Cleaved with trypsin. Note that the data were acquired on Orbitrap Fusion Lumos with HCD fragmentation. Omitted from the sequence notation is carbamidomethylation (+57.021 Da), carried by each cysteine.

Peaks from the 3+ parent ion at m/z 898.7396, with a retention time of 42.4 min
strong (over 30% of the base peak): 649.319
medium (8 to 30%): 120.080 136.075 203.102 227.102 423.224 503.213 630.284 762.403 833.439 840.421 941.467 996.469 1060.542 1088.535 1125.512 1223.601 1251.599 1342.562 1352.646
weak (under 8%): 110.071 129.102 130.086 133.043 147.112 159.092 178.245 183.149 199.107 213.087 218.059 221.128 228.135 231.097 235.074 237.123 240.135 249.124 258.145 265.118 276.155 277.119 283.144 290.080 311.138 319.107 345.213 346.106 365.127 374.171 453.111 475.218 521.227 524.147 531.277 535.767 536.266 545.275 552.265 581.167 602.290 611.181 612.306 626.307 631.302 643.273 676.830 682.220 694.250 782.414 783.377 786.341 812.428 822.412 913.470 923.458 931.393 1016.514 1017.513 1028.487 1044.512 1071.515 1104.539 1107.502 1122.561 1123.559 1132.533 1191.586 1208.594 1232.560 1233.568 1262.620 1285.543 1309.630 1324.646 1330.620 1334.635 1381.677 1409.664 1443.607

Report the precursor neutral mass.
The expression (m/z − 1.00728) × 3 evaluates to 2693.197 Da.

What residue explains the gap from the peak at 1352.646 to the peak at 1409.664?
The interval measures 57.018 and matches glycine (G), residue mass 57.021.

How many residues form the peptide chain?
A total of 22 residues.

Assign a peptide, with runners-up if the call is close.
1. TEENRPLTFYTGCEM(+31.99)ALPEFEK (90%)

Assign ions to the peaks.
y5+ at 649.319 | immonium Y at 136.075 | b9+ at 1088.535 | b10+ at 1251.599 | y3+ at 423.224 | b8+ at 941.467 | y6+ at 762.403 | immonium F at 120.080 | b5+ at 630.284 | y9+ at 1125.512 | y11+ at 1342.562 | a9+ at 1060.542 | y8+ at 996.469 | b7+ at 840.421 | y7+ at 833.439 | a2+ at 203.102 | b11+ at 1352.646 | a10+ at 1223.601 | internal-PE at 227.102 | internal-PEFE at 503.213 | y1+ at 147.112 | b12+ at 1409.664 | b2+ at 231.097 | y12+ at 1443.607 | internal-GC at 218.059 | internal-PEF at 374.171 | a11+ at 1324.646 | b8-H2O+ at 923.458 | internal-CEM(+31.99) at 453.111 | y10+ at 1285.543 | immonium C(cam) at 133.043 | y1-H2O+ at 129.102 | y2+ at 276.155 | y2-H2O+ at 258.145 | a7+ at 812.428 | internal-YT at 265.118 | internal-CEM(+31.99)A at 524.147 | a8+ at 913.470 | internal-TF at 249.124 | internal-CE at 290.080 | y5-H2O+ at 631.302 | internal-FY at 311.138 | y4+ at 552.265 | internal-PE-CO at 199.107 | y1-NH3+ at 130.086 | internal-FY-CO at 283.144 | internal-TF-CO at 221.128 | b11++ at 676.830 | y9-H2O+ at 1107.502 | internal-YT-CO at 237.123 | internal-TGC at 319.107 | y20++ at 1232.560 | internal-EF at 277.119 | internal-M(+31.99)A at 235.074 | b11-H2O+ at 1334.635 | b2-H2O+ at 213.087 | b7-H2O+ at 822.412 | a12+ at 1381.677 | b9-NH3+ at 1071.515 | y10++ at 643.273 | a5+ at 602.290 | b9-H2O++ at 535.767 | b10++ at 626.307 | b15++ at 931.393

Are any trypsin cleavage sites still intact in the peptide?
No site was missed.